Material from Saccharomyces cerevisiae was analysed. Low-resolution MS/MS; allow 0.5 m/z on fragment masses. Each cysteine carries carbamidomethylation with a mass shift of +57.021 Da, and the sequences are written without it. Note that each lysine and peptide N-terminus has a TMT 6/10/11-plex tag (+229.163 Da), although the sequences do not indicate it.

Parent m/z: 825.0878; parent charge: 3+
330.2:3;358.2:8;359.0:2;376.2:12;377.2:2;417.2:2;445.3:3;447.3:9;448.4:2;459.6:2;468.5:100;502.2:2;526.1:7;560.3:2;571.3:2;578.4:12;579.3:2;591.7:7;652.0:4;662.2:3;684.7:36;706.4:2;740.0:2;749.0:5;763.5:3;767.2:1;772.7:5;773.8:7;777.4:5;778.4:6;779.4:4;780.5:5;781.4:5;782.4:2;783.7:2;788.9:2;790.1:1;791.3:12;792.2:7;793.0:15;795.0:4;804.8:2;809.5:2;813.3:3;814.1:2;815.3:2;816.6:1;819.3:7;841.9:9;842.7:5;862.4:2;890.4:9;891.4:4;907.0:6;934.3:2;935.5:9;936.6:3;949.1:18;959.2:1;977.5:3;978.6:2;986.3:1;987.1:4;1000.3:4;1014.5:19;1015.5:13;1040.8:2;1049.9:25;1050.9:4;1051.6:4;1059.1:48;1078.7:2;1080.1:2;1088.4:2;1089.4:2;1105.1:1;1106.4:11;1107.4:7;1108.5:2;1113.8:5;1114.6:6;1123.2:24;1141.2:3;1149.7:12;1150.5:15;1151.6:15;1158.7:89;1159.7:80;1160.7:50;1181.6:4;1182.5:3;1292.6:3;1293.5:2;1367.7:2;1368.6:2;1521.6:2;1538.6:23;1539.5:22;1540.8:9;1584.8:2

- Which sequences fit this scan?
  QSGCEVSEWMDKMAK [0.99]

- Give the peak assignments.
  a1 330.2, b1 358.2, b1 isotope 359.0, y1 376.2, y1 isotope 377.2, b2 445.3, y2 447.3, y2 isotope 448.4, y4^2 468.5, b3 502.2, y3 578.4, y3 isotope 579.3, b4 662.2, y7^2 684.7, y8^2 749.0, b5 791.3, b5 isotope 792.2, y10^2 841.9, b6 890.4, b6 isotope 891.4, y4 935.5, y4 isotope 936.6, b7 977.5, b7 isotope 978.6, b13^2 1014.5, b14^2 or y14-17^2 1049.9, b8-18 1088.4, b8 1106.4, b8 isotope 1107.4, y6 1181.6, y6 isotope 1182.5, b9 1292.6, b9 isotope 1293.5, y7 1367.7, y7 isotope 1368.6, b11 1538.6, b11 isotope 1539.5

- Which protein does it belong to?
  ATP-dependent RNA helicase ROK1 (ROK1, P45818), residues 493 to 507.

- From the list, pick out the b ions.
  b1, b2, b3, b4, b5, b6, b7, b8, b9, b11 and b13.

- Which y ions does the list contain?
  y1, y2, y3, y4, y6, y7, y8 and y10.